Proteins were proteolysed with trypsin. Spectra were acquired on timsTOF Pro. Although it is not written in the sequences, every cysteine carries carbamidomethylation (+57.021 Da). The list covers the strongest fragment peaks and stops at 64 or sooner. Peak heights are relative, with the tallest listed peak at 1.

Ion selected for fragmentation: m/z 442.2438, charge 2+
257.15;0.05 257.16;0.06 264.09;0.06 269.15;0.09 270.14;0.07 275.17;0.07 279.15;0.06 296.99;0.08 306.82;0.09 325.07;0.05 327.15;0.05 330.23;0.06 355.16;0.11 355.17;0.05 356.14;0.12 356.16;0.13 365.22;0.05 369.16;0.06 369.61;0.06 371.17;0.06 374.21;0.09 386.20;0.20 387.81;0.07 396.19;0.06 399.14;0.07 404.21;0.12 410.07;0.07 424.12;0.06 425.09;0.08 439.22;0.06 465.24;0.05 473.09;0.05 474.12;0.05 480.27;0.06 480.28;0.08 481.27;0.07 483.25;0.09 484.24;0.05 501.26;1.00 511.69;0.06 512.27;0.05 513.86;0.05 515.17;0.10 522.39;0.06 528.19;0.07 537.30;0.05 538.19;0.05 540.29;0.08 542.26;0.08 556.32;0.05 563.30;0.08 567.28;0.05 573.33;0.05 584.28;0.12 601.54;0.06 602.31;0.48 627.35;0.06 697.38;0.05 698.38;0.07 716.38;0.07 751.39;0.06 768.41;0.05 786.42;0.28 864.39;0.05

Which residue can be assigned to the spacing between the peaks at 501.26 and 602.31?
The peaks are 101.05 apart, matching threonine (T) with residue mass 101.05.

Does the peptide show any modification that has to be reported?
None.

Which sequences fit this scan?
PALTPEQK (prob. 98%)

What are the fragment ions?
y2+ +QK at 275.17 | y3+ +E at 404.21 | y4+ +P at 501.26 | y5+ +T at 602.31 | y7+ +AL at 786.42 | b5+ at 480.28 | y2-H2O+ at 257.16 | y3-H2O+ at 386.20 | y4-H2O+ at 483.25 | y4-NH3+ at 484.24 | y6-H2O+ at 697.38 | y7-H2O+ at 768.41 | b4-H2O+ at 365.22 | internal PEQ at 355.16

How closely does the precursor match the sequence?
A theoretical m/z of 442.2478 puts the error at -9.1 ppm.

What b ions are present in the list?
b5.